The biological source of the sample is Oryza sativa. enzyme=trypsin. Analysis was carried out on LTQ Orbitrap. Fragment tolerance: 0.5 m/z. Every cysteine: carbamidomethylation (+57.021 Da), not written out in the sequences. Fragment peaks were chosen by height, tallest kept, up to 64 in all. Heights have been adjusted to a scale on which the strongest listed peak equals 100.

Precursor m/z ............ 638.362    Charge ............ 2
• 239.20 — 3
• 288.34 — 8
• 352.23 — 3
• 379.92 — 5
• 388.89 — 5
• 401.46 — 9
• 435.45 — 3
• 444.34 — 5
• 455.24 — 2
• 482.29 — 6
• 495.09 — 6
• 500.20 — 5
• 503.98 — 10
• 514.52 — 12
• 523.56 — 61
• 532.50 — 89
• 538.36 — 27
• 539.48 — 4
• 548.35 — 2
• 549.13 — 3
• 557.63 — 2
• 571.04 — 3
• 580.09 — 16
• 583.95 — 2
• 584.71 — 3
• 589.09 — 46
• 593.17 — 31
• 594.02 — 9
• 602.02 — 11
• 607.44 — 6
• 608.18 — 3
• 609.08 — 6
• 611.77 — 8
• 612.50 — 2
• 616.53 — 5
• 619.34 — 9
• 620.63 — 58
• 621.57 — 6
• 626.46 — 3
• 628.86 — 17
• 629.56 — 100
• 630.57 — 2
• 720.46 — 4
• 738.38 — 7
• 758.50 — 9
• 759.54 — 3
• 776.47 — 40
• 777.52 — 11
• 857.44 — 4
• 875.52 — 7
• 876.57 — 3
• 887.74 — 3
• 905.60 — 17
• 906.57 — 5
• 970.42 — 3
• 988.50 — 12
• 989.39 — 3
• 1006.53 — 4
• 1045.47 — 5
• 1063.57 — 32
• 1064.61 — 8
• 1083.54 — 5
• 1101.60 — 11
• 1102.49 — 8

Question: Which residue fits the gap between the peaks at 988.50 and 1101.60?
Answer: The gap comes to 113.10. The residue that fits is leucine or isoleucine (L/I), residue mass 113.08.

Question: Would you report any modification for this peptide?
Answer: Nope.

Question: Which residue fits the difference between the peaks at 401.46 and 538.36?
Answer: The step is 136.90; histidine (H) has residue mass 137.06 and matches it.

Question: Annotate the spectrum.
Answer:
288.34: y2 +LR
401.46: y3 +I
538.36: y4 +H
776.47: y6 +HT
388.89: y6(2+)
905.60: y7 +E
1006.53: y8 +T
503.98: y8(2+)
1063.57: y9 +G
532.50: y9(2+)
589.09: y10(2+) +L
500.20: b5
738.38: b7 +HT
875.52: b8 +H
988.50: b9 +I
1101.60: b10 +L
758.50: y6-H2O
482.29: b5-H2O
619.34: b6-H2O
720.46: b7-H2O
857.44: b8-H2O
1083.54: b10-H2O
629.56: precursor-H2O(2+)
539.48: y4 13C
777.52: y6 13C
876.57: b8 13C
906.57: y7 13C
989.39: b9 13C
1064.61: y9 13C
1102.49: b10 13C

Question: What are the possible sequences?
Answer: VLGTEHTHILR 0.99

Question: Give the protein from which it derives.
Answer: Sucrose synthase 3 (SUS3, Q43009), residues 359 to 369 (shared; other genes: 1).

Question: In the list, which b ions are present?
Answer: b5, b7, b8, b9 and b10.